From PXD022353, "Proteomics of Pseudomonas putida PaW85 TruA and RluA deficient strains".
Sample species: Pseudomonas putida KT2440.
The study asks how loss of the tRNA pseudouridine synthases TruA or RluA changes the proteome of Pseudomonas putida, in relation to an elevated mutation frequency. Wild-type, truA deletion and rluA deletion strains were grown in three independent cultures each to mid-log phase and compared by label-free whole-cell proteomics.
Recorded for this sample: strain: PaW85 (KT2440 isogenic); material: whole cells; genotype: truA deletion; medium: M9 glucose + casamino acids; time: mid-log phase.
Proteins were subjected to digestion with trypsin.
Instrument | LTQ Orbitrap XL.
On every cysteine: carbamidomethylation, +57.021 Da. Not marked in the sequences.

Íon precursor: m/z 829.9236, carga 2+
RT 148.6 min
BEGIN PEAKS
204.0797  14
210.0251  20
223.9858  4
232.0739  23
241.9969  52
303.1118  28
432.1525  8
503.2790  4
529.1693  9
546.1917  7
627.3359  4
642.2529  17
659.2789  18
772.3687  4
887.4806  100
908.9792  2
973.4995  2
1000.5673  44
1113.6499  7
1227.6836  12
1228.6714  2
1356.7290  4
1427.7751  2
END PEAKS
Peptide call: CAAENIIPSTVELGGK 0.90
Bonds covered: 7 of 15
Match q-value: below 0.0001
Explained peaks:
ion	m/z
y9	887.4806
y10	1000.5673
b3	303.1118
b2	232.0739
b6	659.2789
b6-NH3	642.2529
a2	204.0797
y12	1227.6836
b5-NH3	529.1693
b4	432.1525
y11	1113.6499
b5	546.1917
y13	1356.7290
y5	503.2790
b7	772.3687
internal PSTVEL	627.3359
y14	1427.7751